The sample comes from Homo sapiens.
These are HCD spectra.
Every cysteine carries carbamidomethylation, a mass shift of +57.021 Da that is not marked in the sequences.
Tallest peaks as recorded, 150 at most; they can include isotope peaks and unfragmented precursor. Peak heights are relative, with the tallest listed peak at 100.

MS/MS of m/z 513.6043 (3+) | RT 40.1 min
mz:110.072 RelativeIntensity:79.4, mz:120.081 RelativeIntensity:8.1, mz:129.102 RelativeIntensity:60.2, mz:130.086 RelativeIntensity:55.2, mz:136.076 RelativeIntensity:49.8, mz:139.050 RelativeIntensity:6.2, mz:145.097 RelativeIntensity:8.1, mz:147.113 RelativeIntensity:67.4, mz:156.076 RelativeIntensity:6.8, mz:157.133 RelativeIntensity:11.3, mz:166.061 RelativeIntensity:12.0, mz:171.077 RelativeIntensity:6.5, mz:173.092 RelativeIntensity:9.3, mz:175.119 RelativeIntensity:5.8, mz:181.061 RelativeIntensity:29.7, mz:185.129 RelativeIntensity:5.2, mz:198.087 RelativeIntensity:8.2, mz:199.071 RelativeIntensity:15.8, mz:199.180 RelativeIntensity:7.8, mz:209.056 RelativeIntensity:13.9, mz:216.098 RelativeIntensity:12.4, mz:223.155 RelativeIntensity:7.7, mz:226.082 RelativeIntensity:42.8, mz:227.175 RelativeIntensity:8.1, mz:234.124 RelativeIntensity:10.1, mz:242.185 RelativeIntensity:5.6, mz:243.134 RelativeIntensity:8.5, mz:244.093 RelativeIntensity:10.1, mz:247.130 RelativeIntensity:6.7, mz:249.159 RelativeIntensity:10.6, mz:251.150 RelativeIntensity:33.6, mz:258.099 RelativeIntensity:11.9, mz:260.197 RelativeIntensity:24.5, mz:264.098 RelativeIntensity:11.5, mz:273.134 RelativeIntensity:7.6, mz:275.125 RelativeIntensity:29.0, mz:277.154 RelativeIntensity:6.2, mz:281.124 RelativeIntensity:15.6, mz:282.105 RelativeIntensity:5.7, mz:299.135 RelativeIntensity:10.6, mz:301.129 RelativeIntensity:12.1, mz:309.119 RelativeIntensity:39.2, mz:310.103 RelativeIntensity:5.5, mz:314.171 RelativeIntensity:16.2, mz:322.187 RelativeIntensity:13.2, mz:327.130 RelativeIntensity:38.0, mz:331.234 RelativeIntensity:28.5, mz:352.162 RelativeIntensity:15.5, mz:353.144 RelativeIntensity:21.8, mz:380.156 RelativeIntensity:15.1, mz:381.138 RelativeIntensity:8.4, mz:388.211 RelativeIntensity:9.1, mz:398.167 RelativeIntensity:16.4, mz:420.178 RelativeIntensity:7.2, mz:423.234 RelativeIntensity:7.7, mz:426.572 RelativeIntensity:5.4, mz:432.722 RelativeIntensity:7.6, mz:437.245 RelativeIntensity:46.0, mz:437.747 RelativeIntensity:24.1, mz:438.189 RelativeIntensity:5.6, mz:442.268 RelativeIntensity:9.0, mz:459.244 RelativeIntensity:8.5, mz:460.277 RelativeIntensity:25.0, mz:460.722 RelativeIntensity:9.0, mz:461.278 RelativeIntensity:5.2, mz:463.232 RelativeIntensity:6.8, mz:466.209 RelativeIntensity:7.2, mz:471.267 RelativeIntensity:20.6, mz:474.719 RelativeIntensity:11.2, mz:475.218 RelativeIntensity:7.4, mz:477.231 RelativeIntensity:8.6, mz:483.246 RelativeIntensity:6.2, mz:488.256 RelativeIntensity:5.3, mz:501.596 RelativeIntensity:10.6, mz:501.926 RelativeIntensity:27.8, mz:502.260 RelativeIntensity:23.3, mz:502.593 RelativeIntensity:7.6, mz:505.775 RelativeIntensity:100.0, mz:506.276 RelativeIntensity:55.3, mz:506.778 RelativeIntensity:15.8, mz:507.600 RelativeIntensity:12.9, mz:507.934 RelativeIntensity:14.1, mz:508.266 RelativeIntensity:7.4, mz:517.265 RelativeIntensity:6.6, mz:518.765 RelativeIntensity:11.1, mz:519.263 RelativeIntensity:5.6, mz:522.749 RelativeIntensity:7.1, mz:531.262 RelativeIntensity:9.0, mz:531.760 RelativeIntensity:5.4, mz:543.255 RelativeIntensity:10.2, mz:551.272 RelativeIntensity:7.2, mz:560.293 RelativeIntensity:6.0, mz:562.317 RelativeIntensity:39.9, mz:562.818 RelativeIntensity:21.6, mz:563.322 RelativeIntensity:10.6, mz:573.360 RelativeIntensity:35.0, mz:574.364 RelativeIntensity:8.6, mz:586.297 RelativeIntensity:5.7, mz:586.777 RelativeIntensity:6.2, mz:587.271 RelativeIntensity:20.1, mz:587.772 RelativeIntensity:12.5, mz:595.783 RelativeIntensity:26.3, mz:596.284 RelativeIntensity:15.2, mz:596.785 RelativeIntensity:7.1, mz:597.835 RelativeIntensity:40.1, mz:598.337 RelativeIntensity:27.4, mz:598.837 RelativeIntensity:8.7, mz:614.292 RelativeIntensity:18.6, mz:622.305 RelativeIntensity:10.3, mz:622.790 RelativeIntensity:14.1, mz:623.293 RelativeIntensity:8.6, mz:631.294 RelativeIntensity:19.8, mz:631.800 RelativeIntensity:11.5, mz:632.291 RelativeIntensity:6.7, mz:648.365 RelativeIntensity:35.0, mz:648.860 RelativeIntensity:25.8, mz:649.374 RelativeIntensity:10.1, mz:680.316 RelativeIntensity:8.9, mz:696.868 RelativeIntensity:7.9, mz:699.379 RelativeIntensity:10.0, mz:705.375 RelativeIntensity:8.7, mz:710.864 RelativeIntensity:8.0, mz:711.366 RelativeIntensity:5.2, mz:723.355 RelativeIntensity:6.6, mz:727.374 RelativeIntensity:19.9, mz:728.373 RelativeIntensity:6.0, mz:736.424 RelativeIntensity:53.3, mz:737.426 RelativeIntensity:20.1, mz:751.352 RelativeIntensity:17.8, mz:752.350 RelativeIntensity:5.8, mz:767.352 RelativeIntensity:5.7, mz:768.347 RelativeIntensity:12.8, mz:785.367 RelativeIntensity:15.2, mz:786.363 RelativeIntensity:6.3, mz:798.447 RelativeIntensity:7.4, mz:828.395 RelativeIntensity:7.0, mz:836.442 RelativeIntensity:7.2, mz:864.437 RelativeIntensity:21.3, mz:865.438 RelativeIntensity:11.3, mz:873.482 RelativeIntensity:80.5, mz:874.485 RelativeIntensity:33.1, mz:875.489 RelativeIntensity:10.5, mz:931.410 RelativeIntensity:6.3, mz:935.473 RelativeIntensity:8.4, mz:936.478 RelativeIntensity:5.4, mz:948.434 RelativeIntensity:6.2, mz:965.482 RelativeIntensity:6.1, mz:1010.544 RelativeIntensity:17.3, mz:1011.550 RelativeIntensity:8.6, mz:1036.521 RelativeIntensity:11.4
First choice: ENTAIHHYLEALK - 99%
Modified residues: none; Molecular formula: C69H107N19O21; Precursor neutral mass: 1537.791 Da
Peaks accounted for: y8^2 at 505.78; y7 at 873.48; imm. H at 110.07; y1 at 147.11; y1-H2O at 129.10; y8^2 13C at 506.28; y1-NH3 at 130.09; y6 at 736.42; imm. Y at 136.08; y7^2 at 437.25; b2-H2O at 226.08; y10^2 at 597.84; y9^2 at 562.32; b3-H2O at 327.13; y11^2 at 648.37; y5 at 573.36; internal-IH at 251.15; y7 13C at 874.49; internal-HH at 275.13; y3 at 331.23; y10^2 13C at 598.34; b10-H2O^2 at 595.78; y11^2 13C at 648.86; y4 at 460.28; y2 at 260.20; y7^2 13C at 437.75; y9^2 13C at 562.82; y6 13C at 737.43; y8 at 1010.54; b4-H2O at 398.17; internal-LEA at 314.17; y8^2 13C2 at 506.78; b7-H2O at 785.37; b10-H2O^2 13C at 596.28; precursor-H2O^3 13C at 507.93; internal-AIH at 322.19; precursor-H2O^3 at 507.60; a2 at 216.10; internal-HY at 301.13; internal-AI-CO at 157.13; b8-H2O^2 at 474.72; internal-YL-CO at 249.16; y9^2 13C2 at 563.32; y7 13C2 at 875.49; internal-HYLE at 543.26; b2 at 244.09; internal-TA at 173.09; internal-IHH at 388.21; b9-H2O^2 at 531.26; y4-H2O at 442.27; y10^2 13C2 at 598.84; y12^2 at 705.38; y8 13C at 1011.55; internal-YLEA at 477.23; y5 13C at 574.36; internal-LE at 243.13; internal-AIHH at 459.24; internal-TA-CO at 145.10; y12-NH3^2 at 696.87; internal-TAIH at 423.23; internal-IH-CO at 223.16; internal-HY-CO at 273.13; b8-H2O^2 13C at 475.22; precursor-H2O^3 13C2 at 508.27; internal-IHHY at 551.27; b10-H2O^2 13C2 at 596.79; internal-HH-CO at 247.13; b7-H2O 13C at 786.36; internal-YL at 277.15; b8-H2O at 948.43; internal-HHY at 438.19; y2-H2O at 242.19; b9-H2O^2 13C at 531.76; internal-AI at 185.13; y4 13C at 461.28